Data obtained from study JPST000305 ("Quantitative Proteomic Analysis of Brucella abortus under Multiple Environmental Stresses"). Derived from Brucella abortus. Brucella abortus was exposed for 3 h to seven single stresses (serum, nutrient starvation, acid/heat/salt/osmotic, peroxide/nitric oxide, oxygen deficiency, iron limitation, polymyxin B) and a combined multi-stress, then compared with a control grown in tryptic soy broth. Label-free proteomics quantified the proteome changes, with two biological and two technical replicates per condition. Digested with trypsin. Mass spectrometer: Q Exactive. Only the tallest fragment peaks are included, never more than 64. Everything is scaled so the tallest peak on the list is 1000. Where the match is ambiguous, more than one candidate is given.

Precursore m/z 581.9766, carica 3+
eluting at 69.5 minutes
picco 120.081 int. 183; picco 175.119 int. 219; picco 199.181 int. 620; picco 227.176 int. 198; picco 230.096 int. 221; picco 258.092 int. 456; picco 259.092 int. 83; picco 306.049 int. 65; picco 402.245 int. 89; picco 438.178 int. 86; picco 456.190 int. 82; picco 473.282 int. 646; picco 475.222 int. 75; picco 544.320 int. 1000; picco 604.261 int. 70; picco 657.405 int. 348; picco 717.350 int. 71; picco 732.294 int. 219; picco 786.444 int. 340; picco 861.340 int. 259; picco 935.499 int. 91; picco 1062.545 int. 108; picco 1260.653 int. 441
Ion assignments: 175.119 = y1; 402.245 = y3; 473.282 = y4; 544.320 = y5; 657.405 = y6; 786.444 = y7; 1062.545 = y9; 1260.653 = y11; 227.176 = b2; 199.181 = a2; 230.096 = int(PC(cam)-28); 258.092 = int(PC(cam)); 259.092 = int(EE); 456.190 = int(PC(cam)PT); 475.222 = int(PTFE); 604.261 = int(PTFEE); 120.081 = immonium F
Possible identities:
  IIPC(cam)PTFEELAANIR - secure
Chemical formula: C78H126N20O23S
Mass error: +3.1 ppm
Matched intensity: 87%
Backbone bonds with an ion: 9 of 14
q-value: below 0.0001
Neutral mass: 1742.908 Da
Residues whose order the peaks leave open: P3-C4, P5-T6, F7-E8, N13-I14